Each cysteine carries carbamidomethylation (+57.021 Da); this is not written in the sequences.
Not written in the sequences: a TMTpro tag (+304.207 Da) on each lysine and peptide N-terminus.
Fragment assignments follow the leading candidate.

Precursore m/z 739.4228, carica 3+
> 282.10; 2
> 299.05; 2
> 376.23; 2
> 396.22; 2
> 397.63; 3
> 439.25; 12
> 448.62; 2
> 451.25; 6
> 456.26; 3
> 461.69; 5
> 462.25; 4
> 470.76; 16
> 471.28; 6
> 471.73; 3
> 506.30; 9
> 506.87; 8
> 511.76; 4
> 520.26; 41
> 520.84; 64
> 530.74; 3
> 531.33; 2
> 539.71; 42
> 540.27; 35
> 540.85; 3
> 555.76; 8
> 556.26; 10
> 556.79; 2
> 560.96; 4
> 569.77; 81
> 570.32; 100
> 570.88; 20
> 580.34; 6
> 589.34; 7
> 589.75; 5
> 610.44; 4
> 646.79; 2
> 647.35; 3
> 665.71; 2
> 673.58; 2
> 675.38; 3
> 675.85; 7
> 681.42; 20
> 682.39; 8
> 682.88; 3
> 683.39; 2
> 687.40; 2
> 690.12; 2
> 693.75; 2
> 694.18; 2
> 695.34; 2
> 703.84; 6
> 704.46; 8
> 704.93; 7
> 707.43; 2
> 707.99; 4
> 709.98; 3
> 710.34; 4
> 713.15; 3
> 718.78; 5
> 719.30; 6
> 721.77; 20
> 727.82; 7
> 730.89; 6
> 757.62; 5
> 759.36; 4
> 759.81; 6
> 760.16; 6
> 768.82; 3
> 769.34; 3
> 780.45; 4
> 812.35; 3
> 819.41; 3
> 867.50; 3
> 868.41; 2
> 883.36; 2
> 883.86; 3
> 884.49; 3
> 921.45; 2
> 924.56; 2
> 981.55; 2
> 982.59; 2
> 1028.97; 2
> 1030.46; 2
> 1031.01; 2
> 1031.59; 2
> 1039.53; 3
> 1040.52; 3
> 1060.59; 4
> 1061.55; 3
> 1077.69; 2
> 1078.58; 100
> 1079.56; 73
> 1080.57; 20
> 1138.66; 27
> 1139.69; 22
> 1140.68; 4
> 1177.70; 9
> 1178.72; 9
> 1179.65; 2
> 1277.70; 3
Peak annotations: 451.25 -> y1 +K; 681.42 -> y3 +TE; 780.45 -> y4 +V; 867.50 -> y5 +S; 1078.58 -> y8 +PGG; 539.71 -> y8 2+; 1177.70 -> y9 +V; 589.34 -> y9 2+; 610.44 -> b3 +APH; 812.35 -> b5 +TT; 470.76 -> b6 2+ +Q; 1039.53 -> b7 +V; 520.26 -> b7 2+; 1138.66 -> b8 +V; 570.32 -> b8 2+; 675.38 -> b11 2+ +PGG; 682.39 -> y3 iso1; 868.41 -> y5 iso1; 1079.56 -> y8 iso1; 1139.69 -> b8 iso1
What it could be:
- APHTTQVVPGGSVTEK (confidence 0.99)
Monoisotopic mass: 2215.2458 Da | Precursor mass error: +0.4 ppm | Bonds covered: 9 of 15 | Species: Streptomyces formicae

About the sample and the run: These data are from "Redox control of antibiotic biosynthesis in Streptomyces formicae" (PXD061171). Source species: Streptomyces formicae. Sample details: material: whole-cell biomass; medium: SFM agar; time: 5 days growth. The digest was prepared with trypsin. The fragmentation method was CID, and the measurements were made on Orbitrap Eclipse. The fragment scans are low resolution (about ±0.5 m/z).